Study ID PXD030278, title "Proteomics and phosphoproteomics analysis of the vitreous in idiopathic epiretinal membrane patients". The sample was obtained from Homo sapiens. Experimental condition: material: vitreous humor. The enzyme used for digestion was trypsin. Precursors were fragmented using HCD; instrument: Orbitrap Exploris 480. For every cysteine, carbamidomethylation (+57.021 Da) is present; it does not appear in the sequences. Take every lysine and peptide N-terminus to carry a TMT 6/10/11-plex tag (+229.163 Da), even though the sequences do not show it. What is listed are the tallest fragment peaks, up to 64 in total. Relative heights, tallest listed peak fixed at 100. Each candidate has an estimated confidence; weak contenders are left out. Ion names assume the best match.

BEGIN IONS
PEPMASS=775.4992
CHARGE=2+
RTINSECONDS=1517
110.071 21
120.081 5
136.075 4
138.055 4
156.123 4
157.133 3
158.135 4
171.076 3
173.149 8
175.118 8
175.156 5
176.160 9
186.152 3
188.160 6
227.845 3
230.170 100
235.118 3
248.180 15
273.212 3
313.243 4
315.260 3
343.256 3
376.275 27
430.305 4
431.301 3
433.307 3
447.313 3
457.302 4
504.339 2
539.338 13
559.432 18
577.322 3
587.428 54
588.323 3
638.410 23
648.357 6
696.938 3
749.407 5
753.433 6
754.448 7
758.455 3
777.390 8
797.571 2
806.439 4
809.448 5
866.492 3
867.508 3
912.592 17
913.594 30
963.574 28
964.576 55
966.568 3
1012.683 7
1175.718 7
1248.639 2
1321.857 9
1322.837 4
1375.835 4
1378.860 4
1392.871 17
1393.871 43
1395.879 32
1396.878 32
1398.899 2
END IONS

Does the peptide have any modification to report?
No, nothing to report.

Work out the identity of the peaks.
intact tag 230.170 | b1+ 587.428 | y6+ 963.574 | y1+ 376.275 | y3+ 638.410 | a1+ 559.432 | b4+ 912.592 | y2+ 539.338 | y4+ 753.433 | immonium Y 136.075 | b3+ 797.571

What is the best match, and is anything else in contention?
KPLDVYK
Assignment confidence: fairly high